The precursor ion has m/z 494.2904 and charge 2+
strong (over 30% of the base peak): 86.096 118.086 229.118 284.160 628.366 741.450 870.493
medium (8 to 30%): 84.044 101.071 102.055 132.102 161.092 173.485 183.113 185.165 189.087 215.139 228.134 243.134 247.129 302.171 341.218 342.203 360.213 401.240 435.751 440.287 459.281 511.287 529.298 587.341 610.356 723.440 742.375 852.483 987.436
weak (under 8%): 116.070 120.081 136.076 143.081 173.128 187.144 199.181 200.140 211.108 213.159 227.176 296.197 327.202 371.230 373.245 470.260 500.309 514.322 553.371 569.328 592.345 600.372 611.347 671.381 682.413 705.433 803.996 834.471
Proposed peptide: STIVQVLEV, 0.99
Modifications: none
Explained intensity: 80%
Cleavages seen: 7 of 8
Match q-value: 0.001
Source protein: Nucleolar pre-ribosomal-associated protein 1 (URB1, O60287)
Protein positions: 212-220
Organism: Homo sapiens
Measured neutral mass: 986.566 Da
Marked peaks:
86.10 imm(L/I)
229.12 y2-H2O
118.09 y1
628.37 b6
870.49 b8
284.16 b3-H2O
741.45 b7
243.13 internal LE
247.13 y2
852.48 b8-H2O
401.24 b4
529.30 b5
228.13 internal VQ
84.04 imm(E-H2O)
102.06 imm(E)
360.21 y3
302.17 b3
341.22 internal IVQ
610.36 b6-H2O
723.44 b7-H2O
185.17 internal IV-CO
189.09 b2
459.28 y4
511.29 b5-H2O
101.07 imm(Q)
440.29 internal IVQV
342.20 y3-H2O
587.34 y5
215.14 internal TI
161.09 a2
213.16 internal IV
327.20 internal VQV
373.25 a4
200.14 internal VQ-CO
470.26 internal QVLE
187.14 internal TI-CO
569.33 y5-H2O
600.37 a6

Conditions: The sample was obtained from Homo sapiens. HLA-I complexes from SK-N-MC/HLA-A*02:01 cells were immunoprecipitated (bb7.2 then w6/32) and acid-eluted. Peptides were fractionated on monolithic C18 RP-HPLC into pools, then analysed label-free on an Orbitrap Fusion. Which protease was used? None; the peptides were measured undigested. Which instrument? Orbitrap Fusion.